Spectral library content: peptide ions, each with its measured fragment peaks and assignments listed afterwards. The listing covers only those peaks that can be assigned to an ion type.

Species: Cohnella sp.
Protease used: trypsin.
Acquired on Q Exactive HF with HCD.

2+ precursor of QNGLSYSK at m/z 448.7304
101.072 233 a_1
129.103 999 y_1-H2O
130.087 448 y_1-NH3
136.076 934 Y immonium
147.113 571 y_1
216.134 146 y_2-H2O
226.083 229 b_2-NH3
234.146 417 y_2
283.103 97 b_3-NH3
395.203 100 b_4-H2O
397.206 190 y_3
439.723 696 prec-H2O^2
484.241 694 y_4
654.345 244 y_6
768.390 107 y_7
ID confidence: 0.99

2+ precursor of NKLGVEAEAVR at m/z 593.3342
171.113 51 internal LG
175.120 141 y_1
225.135 68 b_2-H2O
226.119 387 b_2-NH3
243.146 430 b_2
270.182 45 internal LGV
338.220 183 b_3-H2O
339.205 69 b_3-NH3
345.226 48 y_3
356.230 348 b_3
413.250 46 b_4
512.321 58 b_5
536.317 108 y_10^2
545.308 109 y_5
674.346 217 y_6
773.421 101 y_7
830.438 999 y_8
943.523 790 y_9
ID confidence: 0.99

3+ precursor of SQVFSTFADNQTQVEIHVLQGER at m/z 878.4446
101.072 47 Q immonium
102.056 81 E immonium
120.081 144 F immonium
175.119 107 y_1
199.072 101 b_2-NH3
216.099 999 b_2
228.136 44 internal QV
247.145 42 internal VF
315.167 419 b_3
361.185 65 y_3
462.236 61 b_4
489.248 69 y_4
602.330 133 y_5
701.397 92 y_6
779.378 54 b_7-H2O
825.932 75 y_14^2
838.461 199 y_7
883.446 108 y_15^2
918.963 167 y_16^2
951.534 85 y_8
992.495 161 y_17^2
1043.019 111 y_18^2
1077.534 41 y_19-H2O^2
1080.588 128 y_9
1086.544 242 y_19^2
1151.574 65 y_20-NH3^2
1160.082 261 y_20^2
1179.638 62 y_10
1201.094 50 y_21-NH3^2
1209.610 131 y_21^2
1307.709 61 y_11
1408.770 47 y_12
ID confidence: 0.99

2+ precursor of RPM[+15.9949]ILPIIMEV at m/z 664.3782
102.056 154 E immonium
104.053 622 M immonium
229.118 561 y_2-H2O
233.094 60 internal ME-CO
243.081 82 internal ME-H2O
247.129 122 y_2
261.090 543 internal ME
314.188 52 b_5^2
362.713 214 b_6^2
374.178 65 internal IME
378.169 153 y_3
475.797 134 b_8^2
627.367 110 b_5
837.504 856 b_7
886.584 208 b_8-CH4SO
922.593 137 a_8
950.588 999 b_8
1053.639 92 a_9
1081.628 225 b_9
ID confidence: 0.95